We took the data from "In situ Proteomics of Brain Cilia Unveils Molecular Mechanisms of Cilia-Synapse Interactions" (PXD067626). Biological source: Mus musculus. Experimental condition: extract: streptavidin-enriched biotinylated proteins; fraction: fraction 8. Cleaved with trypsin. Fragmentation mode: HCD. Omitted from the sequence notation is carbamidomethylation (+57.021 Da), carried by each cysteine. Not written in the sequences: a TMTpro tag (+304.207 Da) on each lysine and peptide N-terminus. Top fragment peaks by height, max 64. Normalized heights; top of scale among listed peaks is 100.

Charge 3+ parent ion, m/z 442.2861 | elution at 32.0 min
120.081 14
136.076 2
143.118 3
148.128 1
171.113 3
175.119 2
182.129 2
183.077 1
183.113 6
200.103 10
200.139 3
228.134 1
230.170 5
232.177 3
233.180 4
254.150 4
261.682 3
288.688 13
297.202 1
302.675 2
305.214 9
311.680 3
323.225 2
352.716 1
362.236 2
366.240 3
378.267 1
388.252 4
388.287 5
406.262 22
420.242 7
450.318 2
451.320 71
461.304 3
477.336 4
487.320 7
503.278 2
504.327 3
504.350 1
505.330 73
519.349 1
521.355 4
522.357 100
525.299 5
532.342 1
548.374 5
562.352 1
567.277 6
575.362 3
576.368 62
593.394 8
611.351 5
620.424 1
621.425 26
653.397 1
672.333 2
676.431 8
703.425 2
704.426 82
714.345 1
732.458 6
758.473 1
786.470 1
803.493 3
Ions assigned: y(1) = 451.32, y(2) = 522.36, y(2)++ = 261.68, y(3) = 621.43, b(1) = 406.26, b(2) = 505.33, b(3) = 576.37, b(4) = 704.43, b(5) = 803.49, y(2)-H2O = 504.35, y(4)-NH3 = 732.46, b(2)-H2O = 487.32, b(5)-NH3 = 786.47, a(1) = 378.27, a(2) = 477.34, a(3) = 548.37, a(4) = 676.43, int(VA-CO) = 143.12, int(VA) = 171.11, int(AQ) = 200.10, int(QV-CO) = 200.14, int(QV) = 228.13, tag ion = 305.21
Candidate sequences:
* TVAQVAK, 0.98
PTMs: only the fixed ones
Intensity explained: 79%
Bonds covered: 6 of 6
From protein: Chitinase domain-containing protein 1 (Chid1, Q922Q9)
Protein positions: 176-182
Species: Mus musculus
Neutral mass: 1323.836 Da
Residues whose order the peaks leave open: none